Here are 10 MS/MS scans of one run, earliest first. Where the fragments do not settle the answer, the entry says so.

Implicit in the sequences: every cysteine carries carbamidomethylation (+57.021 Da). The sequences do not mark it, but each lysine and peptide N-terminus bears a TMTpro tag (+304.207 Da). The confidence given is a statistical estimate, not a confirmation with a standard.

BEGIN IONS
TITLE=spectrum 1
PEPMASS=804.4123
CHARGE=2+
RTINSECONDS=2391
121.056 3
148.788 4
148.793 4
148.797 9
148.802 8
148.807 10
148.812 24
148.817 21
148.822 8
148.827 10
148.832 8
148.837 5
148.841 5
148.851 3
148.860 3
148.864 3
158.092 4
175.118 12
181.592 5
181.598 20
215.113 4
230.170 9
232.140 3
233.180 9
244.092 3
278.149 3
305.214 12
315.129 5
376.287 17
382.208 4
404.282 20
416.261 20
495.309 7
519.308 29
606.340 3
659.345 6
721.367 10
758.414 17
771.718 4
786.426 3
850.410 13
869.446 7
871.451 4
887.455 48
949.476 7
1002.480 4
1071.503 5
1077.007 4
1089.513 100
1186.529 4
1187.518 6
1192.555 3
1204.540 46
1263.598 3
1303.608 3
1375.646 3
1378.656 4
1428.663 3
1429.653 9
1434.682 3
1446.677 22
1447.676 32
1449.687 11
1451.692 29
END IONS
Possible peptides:
1) VN(+0.98)SDEVGGEALGR - confident
Assignments: 175.118 (y1+), 232.140 (y2+), 416.261 (y4+), 659.345 (y7+), 758.414 (y8+), 887.455 (y9+), 1002.480 (y10+), 1089.513 (y11+), 1204.540 (y12+), 404.282 (b1+), 519.308 (b2+), 606.340 (b3+), 721.367 (b4+), 850.410 (b5+), 949.476 (b6+), 1192.555 (b9+), 1263.598 (b10+), 158.092 (y1-NH3+), 215.113 (y2-NH3+), 869.446 (y9-H2O+), 1071.503 (y11-H2O+), 1186.529 (y12-H2O+), 1187.518 (y12-NH3+), 376.287 (a1+), 244.092 (int(GGE)), 315.129 (int(GGEA)), 305.214 (tag ion)

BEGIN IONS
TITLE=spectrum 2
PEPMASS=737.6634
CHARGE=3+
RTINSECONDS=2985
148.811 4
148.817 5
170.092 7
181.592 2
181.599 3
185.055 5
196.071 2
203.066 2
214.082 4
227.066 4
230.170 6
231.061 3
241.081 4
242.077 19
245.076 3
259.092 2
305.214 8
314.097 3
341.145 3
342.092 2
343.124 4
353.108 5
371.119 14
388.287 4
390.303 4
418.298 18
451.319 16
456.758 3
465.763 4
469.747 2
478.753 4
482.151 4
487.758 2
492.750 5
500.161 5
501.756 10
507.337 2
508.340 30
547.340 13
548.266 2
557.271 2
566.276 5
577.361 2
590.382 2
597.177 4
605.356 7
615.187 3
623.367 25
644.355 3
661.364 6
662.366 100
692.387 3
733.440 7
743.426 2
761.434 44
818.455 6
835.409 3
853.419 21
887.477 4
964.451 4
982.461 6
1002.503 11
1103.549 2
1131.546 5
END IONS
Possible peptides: unassigned

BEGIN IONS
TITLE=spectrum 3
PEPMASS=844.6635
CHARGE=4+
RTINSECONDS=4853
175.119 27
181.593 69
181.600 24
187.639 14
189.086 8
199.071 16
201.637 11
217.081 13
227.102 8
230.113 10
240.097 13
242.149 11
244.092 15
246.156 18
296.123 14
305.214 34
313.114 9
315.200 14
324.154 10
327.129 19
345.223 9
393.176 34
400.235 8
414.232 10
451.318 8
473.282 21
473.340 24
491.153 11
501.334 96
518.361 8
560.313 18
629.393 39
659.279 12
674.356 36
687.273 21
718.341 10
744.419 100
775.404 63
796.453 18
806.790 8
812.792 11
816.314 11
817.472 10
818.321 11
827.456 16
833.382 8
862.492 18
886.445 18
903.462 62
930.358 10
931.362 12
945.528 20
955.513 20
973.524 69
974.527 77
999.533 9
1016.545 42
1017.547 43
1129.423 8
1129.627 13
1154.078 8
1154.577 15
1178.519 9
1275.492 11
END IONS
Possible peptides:
1) PVQDTQPPES(+79.97)PVENSEQLLQTNSGAVAR - fairly confident
2) PVQDTQPPESPVENS(+79.97)EQLLQTNSGAVAR - doubtful
Too few site-determining ions to place the modification firmly.
Assignments (first sequence): 175.119 (y1+), 246.156 (y2+), 345.223 (y3+), 473.282 (y5+), 560.313 (y6+), 674.356 (y7+), 775.404 (y8+), 903.462 (y9+), 1016.545 (y10+), 1129.627 (y11+), 501.334 (b2+), 629.393 (b3+), 744.419 (b4+), 973.524 (b6+), 827.456 (b5-H2O+), 955.513 (b6-H2O+), 473.340 (a2+), 945.528 (a6+), 189.086 (int(DT-CO)), 199.071 (int(DT-H2O)), 217.081 (int(DT)), 227.102 (int(PE)), 230.113 (int(TQ)), 242.149 (int(QL)), 244.092 (int(QD)), 324.154 (int(PPE)), 491.153 (int(PPES(+79.97))), 687.273 (int(PPES(+79.97)PV)), 305.214 (tag ion), 974.527 (b6+ iso1), 1017.547 (y10+ iso1)

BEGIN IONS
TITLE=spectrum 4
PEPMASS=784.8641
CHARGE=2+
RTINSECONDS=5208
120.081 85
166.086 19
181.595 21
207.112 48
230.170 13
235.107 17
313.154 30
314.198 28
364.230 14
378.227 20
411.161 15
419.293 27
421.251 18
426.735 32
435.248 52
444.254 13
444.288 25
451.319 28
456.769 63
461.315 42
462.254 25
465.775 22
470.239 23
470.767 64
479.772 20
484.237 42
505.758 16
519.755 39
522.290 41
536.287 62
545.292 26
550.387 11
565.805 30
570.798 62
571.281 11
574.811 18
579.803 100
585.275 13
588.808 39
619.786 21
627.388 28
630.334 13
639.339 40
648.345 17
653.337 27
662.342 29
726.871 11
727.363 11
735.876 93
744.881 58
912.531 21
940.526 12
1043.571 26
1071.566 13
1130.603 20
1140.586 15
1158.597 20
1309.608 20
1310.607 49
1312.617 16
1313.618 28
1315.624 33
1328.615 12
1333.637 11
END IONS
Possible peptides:
1) RPS(+79.97)QNAMSFF - confident
Assignments: 166.086 (y1+), 313.154 (y2+), 461.315 (b1+), 484.237 (b5++), 519.755 (b6++), 585.275 (b7++), 627.388 (b3-H3PO4+), 435.248 (b5-H3PO4++), 940.526 (b6-H3PO4+), 470.767 (b6-H3PO4++), 1071.566 (b7-H3PO4+), 536.287 (b7-H3PO4++), 1158.597 (b8-H3PO4+), 579.803 (b8-H3PO4++), 619.786 (b8-H2O++), 653.337 (b9-H3PO4++), 735.876 (prec-H3PO4++), 120.081 (Imm-F)

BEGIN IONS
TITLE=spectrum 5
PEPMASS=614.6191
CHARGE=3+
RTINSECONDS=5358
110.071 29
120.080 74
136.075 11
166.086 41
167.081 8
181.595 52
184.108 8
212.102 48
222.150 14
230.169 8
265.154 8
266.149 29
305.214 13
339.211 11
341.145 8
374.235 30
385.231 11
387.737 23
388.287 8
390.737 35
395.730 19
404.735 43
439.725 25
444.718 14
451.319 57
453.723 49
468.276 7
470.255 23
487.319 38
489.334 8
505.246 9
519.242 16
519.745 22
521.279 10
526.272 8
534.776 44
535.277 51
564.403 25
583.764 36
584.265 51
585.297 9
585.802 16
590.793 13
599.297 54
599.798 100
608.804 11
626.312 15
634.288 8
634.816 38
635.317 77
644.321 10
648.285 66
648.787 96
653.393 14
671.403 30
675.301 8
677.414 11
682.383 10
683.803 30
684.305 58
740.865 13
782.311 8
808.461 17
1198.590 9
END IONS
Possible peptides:
1) S(+79.97)LPSHMEEAPNVF - confident
Assignments: 166.086 (y1+), 265.154 (y2+), 585.297 (b2+), 453.723 (b5++), 519.242 (b6++), 583.764 (b7++), 648.285 (b8++), 683.803 (b9++), 487.319 (b2-H3PO4+), 671.403 (b4-H3PO4+), 808.461 (b5-H3PO4+), 404.735 (b5-H3PO4++), 444.718 (b5-H2O++), 470.255 (b6-H3PO4++), 534.776 (b7-H3PO4++), 599.297 (b8-H3PO4++), 634.816 (b9-H3PO4++), 110.071 (Imm-H), 120.080 (Imm-F), 305.214 (tag ion), 535.277 (b7-H3PO4++ iso1), 584.265 (b7++ iso1), 648.787 (b8++ iso1)

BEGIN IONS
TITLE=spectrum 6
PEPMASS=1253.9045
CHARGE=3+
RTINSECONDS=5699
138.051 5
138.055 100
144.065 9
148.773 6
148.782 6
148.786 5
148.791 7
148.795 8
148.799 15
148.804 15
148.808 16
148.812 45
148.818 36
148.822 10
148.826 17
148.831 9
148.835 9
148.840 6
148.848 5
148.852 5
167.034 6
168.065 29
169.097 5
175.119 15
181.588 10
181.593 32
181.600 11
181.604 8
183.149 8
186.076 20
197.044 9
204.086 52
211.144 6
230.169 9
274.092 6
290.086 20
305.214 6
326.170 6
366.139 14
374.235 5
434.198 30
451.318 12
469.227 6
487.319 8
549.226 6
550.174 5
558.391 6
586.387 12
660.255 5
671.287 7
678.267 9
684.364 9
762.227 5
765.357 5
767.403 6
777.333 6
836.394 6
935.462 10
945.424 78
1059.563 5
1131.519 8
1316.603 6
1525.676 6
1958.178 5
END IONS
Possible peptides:
1) S(+79.97)LVTNEETSLADPLEESDQANSVPAVEDGSDR at M+1 - fairly confident
Assignments: 175.119 (y1+), 434.198 (y4+), 549.226 (y5+), 678.267 (y6+), 777.333 (y7+), 945.424 (y9+), 1131.519 (y11+), 1316.603 (y13+), 684.364 (b3+), 660.255 (y6-H2O+), 487.319 (b2-H3PO4+), 586.387 (b3-H3PO4+), 767.403 (b4-H2O+), 1059.563 (b7-H3PO4+), 326.170 (int(DPL)), 469.227 (int(PLEE)), 671.287 (int(PLEESD)), 305.214 (tag ion)

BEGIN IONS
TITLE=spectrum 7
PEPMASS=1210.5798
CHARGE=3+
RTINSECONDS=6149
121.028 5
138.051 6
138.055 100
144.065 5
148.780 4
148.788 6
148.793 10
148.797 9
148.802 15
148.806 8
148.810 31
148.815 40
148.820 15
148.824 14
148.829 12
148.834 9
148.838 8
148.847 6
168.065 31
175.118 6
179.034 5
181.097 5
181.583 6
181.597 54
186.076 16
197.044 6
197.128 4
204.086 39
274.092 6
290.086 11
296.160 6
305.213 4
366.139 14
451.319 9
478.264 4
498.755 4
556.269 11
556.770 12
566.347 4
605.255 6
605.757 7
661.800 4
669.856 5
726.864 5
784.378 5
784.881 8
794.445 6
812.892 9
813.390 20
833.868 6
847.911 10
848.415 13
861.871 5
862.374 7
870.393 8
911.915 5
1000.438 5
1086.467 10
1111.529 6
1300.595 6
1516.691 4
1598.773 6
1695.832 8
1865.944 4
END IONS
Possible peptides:
1) RTYS(+79.97)SDDILDDGVLPPTVTLSETSYQSER at M+1 - tentative
2) RTYSS(+79.97)DDILDDGVLPPTVTLSETSYQSER at M+1 - doubtful
3) RT(+79.97)YSSDDILDDGVLPPTVTLSETSYQSER at M+1 - doubtful
Too few site-determining ions to place the modification firmly.
Assignments (first sequence): 175.118 (y1+), 870.393 (y7+), 1086.467 (y9+), 1300.595 (y11+), 847.911 (y15++), 605.255 (b7++), 661.800 (b8++), 861.871 (b12++), 794.445 (b4-H3PO4+), 498.755 (b6-H3PO4++), 1111.529 (b7-H3PO4+), 556.269 (b7-H3PO4++), 726.864 (b10-H3PO4++), 784.378 (b11-H3PO4++), 812.892 (b12-H3PO4++), 305.213 (tag ion), 556.770 (b7-H3PO4++ iso1), 605.757 (b7++ iso1), 784.881 (b11-H3PO4++ iso1), 813.390 (b12-H3PO4++ iso1), 848.415 (y15++ iso1), 862.374 (b12++ iso1)

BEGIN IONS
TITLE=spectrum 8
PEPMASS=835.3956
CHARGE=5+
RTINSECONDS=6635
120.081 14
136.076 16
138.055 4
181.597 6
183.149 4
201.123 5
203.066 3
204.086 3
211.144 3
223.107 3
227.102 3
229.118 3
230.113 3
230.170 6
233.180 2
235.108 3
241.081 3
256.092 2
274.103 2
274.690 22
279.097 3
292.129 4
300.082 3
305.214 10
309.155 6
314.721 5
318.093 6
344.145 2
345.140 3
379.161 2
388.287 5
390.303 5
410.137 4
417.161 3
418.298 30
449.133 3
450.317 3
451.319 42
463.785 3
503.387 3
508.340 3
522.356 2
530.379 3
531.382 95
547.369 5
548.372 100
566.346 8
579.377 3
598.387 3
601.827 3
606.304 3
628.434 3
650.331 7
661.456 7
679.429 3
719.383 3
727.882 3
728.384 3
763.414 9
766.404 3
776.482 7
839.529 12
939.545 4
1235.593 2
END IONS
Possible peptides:
1) LLPPNSS(+79.97)SSSFSYQFSDLDSAAVDSDMYDLPK at M+1 - doubtful
2) LLPPNSSSS(+79.97)SFSYQFSDLDSAAVDSDMYDLPK at M+1 - doubtful
3) LLPPNSSSSSFSYQFSDLDSAAVDS(+79.97)DMYDLPK at M+1 - doubtful
4) LLPPNSSSSS(+79.97)FSYQFSDLDSAAVDSDMYDLPK at M+1 - doubtful
Too few site-determining ions to place the modification firmly.
Assignments (first sequence): 451.319 (y1+), 548.372 (y2+), 274.690 (y2++), 661.456 (y3+), 776.482 (y4+), 939.545 (y5+), 418.298 (b1+), 531.382 (b2+), 628.434 (b3+), 839.529 (b5+), 390.303 (a1+), 503.387 (a2+), 183.149 (int(LP-CO)), 201.123 (int(DL-CO)), 203.066 (int(SD)), 211.144 (int(LP)), 229.118 (int(DL)), 230.113 (int(SAA)), 235.108 (int(SF)), 256.092 (int(DSA-H2O)), 274.103 (int(DSA)), 279.097 (int(YD)), 292.129 (int(YQ)), 300.082 (int(DSD-H2O)), 309.155 (int(PPN)), 318.093 (int(DSD)), 344.145 (int(DLD)), 345.140 (int(DSAA)), 379.161 (int(SYQ)), 410.137 (int(DMY)), 417.161 (int(VDSD)), 449.133 (int(DSDM)), 120.081 (Imm-F), 136.076 (Imm-Y), 305.214 (tag ion)

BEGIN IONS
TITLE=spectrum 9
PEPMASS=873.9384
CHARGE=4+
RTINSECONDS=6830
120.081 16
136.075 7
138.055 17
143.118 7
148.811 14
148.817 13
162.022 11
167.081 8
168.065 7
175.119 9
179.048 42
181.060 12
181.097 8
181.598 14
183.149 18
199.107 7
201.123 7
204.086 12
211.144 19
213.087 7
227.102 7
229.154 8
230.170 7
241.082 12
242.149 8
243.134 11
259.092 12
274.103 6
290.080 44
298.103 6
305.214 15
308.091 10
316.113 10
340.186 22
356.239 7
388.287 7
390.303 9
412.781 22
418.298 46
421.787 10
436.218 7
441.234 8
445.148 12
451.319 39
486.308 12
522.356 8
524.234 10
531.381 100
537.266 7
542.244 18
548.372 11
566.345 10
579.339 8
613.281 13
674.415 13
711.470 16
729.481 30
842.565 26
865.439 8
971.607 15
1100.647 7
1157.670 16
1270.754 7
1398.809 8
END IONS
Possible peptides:
1) IIPTLEEGLQLPS(+79.97)PTATSQLPLESDAVEC - tentative
2) IIPTLEEGLQLPSPTATSQLPLES(+79.97)DAVEC - doubtful
3) IIPTLEEGLQLPSPTATS(+79.97)QLPLESDAVEC - doubtful
4) IIPTLEEGLQLPSPTAT(+79.97)SQLPLESDAVEC - doubtful
Too few site-determining ions to place the modification firmly.
Assignments (first sequence): 179.048 (y1+), 308.091 (y2+), 418.298 (b1+), 531.381 (b2+), 729.481 (b4+), 842.565 (b5+), 971.607 (b6+), 1100.647 (b7+), 1157.670 (b8+), 1270.754 (b9+), 1398.809 (b10+), 290.080 (y2-H2O+), 711.470 (b4-H2O+), 390.303 (a1+), 274.103 (int(SDA)), 298.103 (int(EEG-H2O)), 316.113 (int(EEG)), 340.186 (int(PLE)), 441.234 (int(PTLE)), 542.244 (int(PLESD)), 613.281 (int(PLESDA)), 305.214 (tag ion)

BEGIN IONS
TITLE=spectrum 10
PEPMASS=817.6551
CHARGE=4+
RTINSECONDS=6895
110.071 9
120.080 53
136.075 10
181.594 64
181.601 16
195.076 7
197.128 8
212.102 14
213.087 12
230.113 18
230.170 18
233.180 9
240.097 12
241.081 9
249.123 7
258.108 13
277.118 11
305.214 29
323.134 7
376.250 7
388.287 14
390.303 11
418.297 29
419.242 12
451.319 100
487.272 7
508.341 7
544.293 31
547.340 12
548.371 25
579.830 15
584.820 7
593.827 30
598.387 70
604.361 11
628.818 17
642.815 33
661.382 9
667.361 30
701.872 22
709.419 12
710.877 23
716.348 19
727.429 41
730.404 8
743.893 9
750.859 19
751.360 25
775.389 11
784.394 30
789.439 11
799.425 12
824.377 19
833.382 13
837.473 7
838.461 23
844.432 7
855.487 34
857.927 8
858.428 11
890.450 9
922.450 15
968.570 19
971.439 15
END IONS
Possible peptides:
1) RIEGGSS(+79.97)NVFSM(+15.99)FEQTQIQEFK at M+1 - tentative
2) RIEGGS(+79.97)SNVFSM(+15.99)FEQTQIQEFK at M+1 - tentative
Too few site-determining ions to place the modification firmly.
Assignments (first sequence): 451.319 (y1+), 598.387 (y2+), 727.429 (y3+), 855.487 (y4+), 968.570 (y5+), 642.815 (b9++), 716.348 (b10++), 833.382 (b12++), 971.439 (b14++), 709.419 (y3-H2O+), 837.473 (y4-H2O+), 838.461 (y4-NH3+), 419.242 (y4-H2O++), 487.272 (b7-H3PO4++), 544.293 (b8-H3PO4++), 593.827 (b9-H3PO4++), 667.361 (b10-H3PO4++), 710.877 (b11-H3PO4++), 750.859 (b11-H2O++), 784.394 (b12-H3PO4++), 824.377 (b12-H2O++), 857.927 (b13-H3PO4++), 922.450 (b14-H3PO4++), 212.102 (int(QT-H2O)), 230.113 (int(QT)), 240.097 (int(EQ-H2O)), 249.123 (int(FE-CO)), 258.108 (int(EQ)), 277.118 (int(FE)), 120.080 (Imm-F), 305.214 (tag ion), 751.360 (b11-H2O++ iso1), 858.428 (b13-H3PO4++ iso1)

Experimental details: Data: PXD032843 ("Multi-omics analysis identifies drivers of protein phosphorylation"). The sample comes from Mus musculus. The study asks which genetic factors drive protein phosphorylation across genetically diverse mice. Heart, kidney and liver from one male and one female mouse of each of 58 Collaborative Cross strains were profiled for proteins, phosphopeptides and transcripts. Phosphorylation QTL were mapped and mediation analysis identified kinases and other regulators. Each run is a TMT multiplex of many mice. Urea lysis, reduction/alkylation, Lys-C/trypsin digestion, TMT16plex (heart, kidney) or TMT11plex (liver) labelling with pooled reference channel, Fe-NTA phosphopeptide enrichment; nanoLC on Orbitrap Eclipse/Lumos, SPS-MS3, FAIMS. Recorded for this sample: strain: Collaborative Cross strains (mixed in multiplex); material: heart; treatment: fasted 6 hours; extract: Fe-NTA phosphopeptide enrichment; multiplexed samples: male and female mice of 58 Collaborative Cross strains plus pooled reference. The protease here was trypsin. The fragmentation method was HCD.